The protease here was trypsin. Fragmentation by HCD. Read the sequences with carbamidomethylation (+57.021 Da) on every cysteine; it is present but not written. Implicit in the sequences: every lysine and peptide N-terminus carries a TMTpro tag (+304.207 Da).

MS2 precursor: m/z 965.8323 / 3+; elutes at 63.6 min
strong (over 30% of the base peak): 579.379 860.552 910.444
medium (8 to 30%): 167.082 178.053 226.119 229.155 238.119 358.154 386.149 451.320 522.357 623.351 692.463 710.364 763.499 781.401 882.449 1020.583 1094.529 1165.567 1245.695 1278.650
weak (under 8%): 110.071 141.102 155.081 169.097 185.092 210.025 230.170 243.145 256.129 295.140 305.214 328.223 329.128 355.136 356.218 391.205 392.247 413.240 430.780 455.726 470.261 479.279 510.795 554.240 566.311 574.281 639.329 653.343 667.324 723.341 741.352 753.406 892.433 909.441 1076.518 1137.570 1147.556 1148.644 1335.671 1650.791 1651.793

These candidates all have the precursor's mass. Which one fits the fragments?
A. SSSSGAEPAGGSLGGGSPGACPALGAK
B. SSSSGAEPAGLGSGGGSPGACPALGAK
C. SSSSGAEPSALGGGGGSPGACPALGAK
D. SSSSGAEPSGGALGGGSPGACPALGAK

The peptide is SSSSGAEPSALGGGGGSPGACPALGAK (C). Matched b and y ions: 20 for A, 20 for B, 24 for C and 21 for D.

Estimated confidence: 0.99
Ion assignments:
* 141.102 = internal-PA-28
* 155.081 = internal-PG
* 167.082 = internal-PS-18
* 169.097 = internal-PA
* 185.092 = internal-PS
* 226.119 = internal-PGA
* 238.119 = internal-PSA-18
* 256.129 = internal-PSA
* 305.214 = intact tag
* 329.128 = internal-ACP
* 386.149 = internal-PGAC
* 392.247 = b1
* 430.780 = y6^2+
* 451.320 = y1
* 479.279 = b2
* 510.795 = y7^2+
* 522.357 = y2
* 554.240 = internal-PGACPA
* 566.311 = b3
* 579.379 = y3
* 623.351 = y10^2+
* 653.343 = b4
* 692.463 = y4
* 710.364 = b5
* 753.406 = a6
* 763.499 = y5
* 781.401 = b6
* 860.552 = y6
* 882.449 = a7
* 892.433 = b7-18
* 910.444 = b7
* 1020.583 = y7
* 1076.518 = b9-18
* 1094.529 = b9
* 1137.570 = a10
* 1147.556 = b10-18
* 1148.644 = y9
* 1165.567 = b10
* 1245.695 = y10
* 1278.650 = b11
* 1335.671 = b12
* 1650.791 = b17
* 1651.793 = b17 13C